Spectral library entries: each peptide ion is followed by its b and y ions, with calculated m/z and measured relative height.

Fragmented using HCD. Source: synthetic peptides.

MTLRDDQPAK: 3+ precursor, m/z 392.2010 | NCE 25
[147.11,8] [y1] [158.10,1] [y3++] [218.15,2] [y2] [233.10,3] [b2] [315.20,10] [y3]
[415.21,2] [y7++] [443.26,3] [y4] [471.75,36] [y8++] [522.28,100] [y9++] [558.29,2] [y5]
[860.39,2] [b7]

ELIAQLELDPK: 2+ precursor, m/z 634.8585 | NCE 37
[147.11,6] [y1] [243.13,53] [b2] [244.17,100] [y2] [356.22,7] [b3] [359.19,6] [y3]
[427.26,2] [b4] [472.28,5] [y4] [555.31,3] [b5] [601.32,5] [y5] [714.40,7] [y6]
[842.46,3] [y7] [913.50,9] [y8] [1026.58,3] [y9]

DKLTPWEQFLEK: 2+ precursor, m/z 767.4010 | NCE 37
[147.11,25] [y1] [244.13,70] [b2] [276.16,20] [y2] [357.21,62] [b3] [389.24,21] [y3]
[458.26,36] [b4] [536.31,40] [y4] [538.77,10] [y8++] [664.37,26] [y5] [709.89,2] [y11++]
[793.41,30] [y6] [870.44,3] [b7] [979.49,23] [y7] [998.49,4] [b8] [1076.54,100] [y8]
[1145.56,3] [b9] [1177.59,26] [y9] [1290.67,10] [y10]

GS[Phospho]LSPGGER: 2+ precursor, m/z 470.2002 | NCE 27
[175.12,6] [y1] [225.03,1] [b2] [258.13,17] [y5++] [301.65,3] [y6++] [361.18,2] [y3]
[418.20,7] [y4] [425.14,1] [b4] [515.26,100] [y5] [602.29,41] [y6] [715.37,2] [y7]

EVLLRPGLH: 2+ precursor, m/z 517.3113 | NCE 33
[156.08,93] [y1] [229.12,34] [b2] [269.16,3] [y2] [342.20,5] [b3] [346.71,4] [y6++]
[403.26,29] [y7++] [423.24,30] [y4] [452.79,13] [y8++] [579.34,28] [y5] [611.39,15] [b5]
[692.42,49] [y6] [765.46,4] [b7] [805.50,100] [y7] [878.55,36] [b8] [904.57,5] [y8]

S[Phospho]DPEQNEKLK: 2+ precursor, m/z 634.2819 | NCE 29
[147.11,7] [y1] [260.20,5] [y2] [388.29,3] [y3] [493.27,100] [y8++] [517.33,2] [y4]
[550.78,6] [y9++] [631.38,6] [y5] [759.44,8] [y6] [888.48,11] [y7] [985.53,7] [y8]
[1121.45,2] [b9]

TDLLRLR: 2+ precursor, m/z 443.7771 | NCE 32
[175.12,34] [y1] [217.08,16] [b2] [279.20,2] [y4++] [288.20,8] [y2] [330.17,5] [b3]
[335.74,100] [y5++] [393.25,6] [y6++] [557.39,2] [y4] [599.35,9] [b5] [670.47,3] [y5]
[712.44,2] [b6]

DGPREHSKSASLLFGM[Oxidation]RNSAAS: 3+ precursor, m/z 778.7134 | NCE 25
[177.09,1] [y2] [454.22,3] [b8++] [497.74,1] [b9++] [533.26,3] [b10++] [576.77,2] [b11++]
[633.32,9] [b12++] [689.86,17] [b13++] [692.31,1] [b6] [714.35,4] [y14++] [763.39,8] [b14++]
[778.40,100] [y15++] [809.36,6] [y8] [956.43,7] [y9] [1000.49,1] [b18++] [1069.51,4] [y10]
[1079.53,2] [b20++]

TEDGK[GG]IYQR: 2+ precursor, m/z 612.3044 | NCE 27
[175.12,20] [y1] [231.10,35] [b2] [303.18,17] [y2] [346.12,13] [b3] [403.15,3] [b4]
[439.75,8] [y6++] [466.24,49] [y3] [497.26,32] [y7++] [561.78,5] [y8++] [579.32,47] [y4]
[645.28,13] [b5] [758.37,18] [b6] [821.46,9] [y5] [878.48,34] [y6] [921.43,6] [b7]
[993.51,100] [y7] [1049.49,5] [b8]

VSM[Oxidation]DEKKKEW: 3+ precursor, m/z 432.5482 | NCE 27
[187.11,2] [b2] [205.10,2] [y1] [359.72,2] [y5++] [424.24,3] [y6++] [449.17,1] [b4]
[462.23,2] [y3] [481.75,2] [b8++] [546.27,1] [b9++] [555.27,15] [y8++] [598.78,100] [y9++]
[962.49,2] [y7]

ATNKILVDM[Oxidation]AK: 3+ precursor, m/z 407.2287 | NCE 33
[147.11,40] [y1] [173.09,30] [b2] [218.15,42] [y2] [287.14,12] [b3] [365.19,45] [y3]
[415.23,33] [b4] [467.28,14] [y8++] [480.21,100] [y4] [528.31,88] [b5] [579.28,99] [y5]
[641.40,25] [b6] [692.36,86] [y6] [805.45,40] [y7]

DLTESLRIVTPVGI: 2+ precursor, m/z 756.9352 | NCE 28
[132.10,4] [y1] [189.12,18] [y2] [229.12,8] [b2] [288.19,5] [y3] [330.17,5] [b3]
[385.24,96] [y4] [408.22,2] [b7++] [464.76,2] [b8++] [486.29,55] [y5] [514.29,2] [b9++]
[546.24,1] [b5] [564.82,11] [b10++] [613.34,14] [b11++] [662.88,3] [b12++] [691.39,3] [b13++]
[815.43,8] [b7] [854.55,6] [y8] [928.51,10] [b8] [967.63,4] [y9] [1027.58,68] [b9]
[1054.66,7] [y10] [1128.63,100] [b10] [1183.70,5] [y11] [1284.75,4] [y12] [1324.75,17] [b12]
[1381.77,6] [b13]